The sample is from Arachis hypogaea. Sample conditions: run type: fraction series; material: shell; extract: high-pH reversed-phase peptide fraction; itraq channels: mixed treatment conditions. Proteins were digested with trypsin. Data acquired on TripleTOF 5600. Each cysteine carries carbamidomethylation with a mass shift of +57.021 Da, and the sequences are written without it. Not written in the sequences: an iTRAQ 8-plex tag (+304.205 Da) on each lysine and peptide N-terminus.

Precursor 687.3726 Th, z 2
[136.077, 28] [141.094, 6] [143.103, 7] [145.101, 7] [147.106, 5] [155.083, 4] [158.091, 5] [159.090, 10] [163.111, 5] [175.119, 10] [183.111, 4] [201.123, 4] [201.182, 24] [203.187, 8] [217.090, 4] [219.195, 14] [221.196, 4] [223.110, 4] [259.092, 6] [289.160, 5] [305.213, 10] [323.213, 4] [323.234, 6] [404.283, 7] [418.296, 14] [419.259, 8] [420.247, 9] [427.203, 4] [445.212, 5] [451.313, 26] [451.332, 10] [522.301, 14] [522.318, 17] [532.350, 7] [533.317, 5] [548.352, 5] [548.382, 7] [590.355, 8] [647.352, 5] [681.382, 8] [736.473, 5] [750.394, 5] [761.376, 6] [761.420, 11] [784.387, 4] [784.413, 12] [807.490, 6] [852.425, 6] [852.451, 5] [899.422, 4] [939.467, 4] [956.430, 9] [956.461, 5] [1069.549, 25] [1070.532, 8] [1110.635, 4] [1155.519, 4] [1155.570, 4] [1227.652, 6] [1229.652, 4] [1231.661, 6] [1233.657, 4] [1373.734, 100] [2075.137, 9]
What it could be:
1. LGDFN[Deamidated]SLFR - highly likely, 85%
Modifications: deamidation on N5 | Elemental formula: C56[13C]7H96N15[15N]O18 | Error: +0.9 ppm | Explained intensity: 31% | Cleavages seen: 6 of 8 | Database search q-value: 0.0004
Annotation: y1 = 175.119 | y4 = 522.301 | y6 = 784.387 | y7 = 899.422 | y8 = 956.461 | b1 = 418.296 | b3 = 590.355 | b5 = 852.451 | b6 = 939.467 | y1-NH3 = 158.091 | precursor = 1373.734 | whole tag = 305.213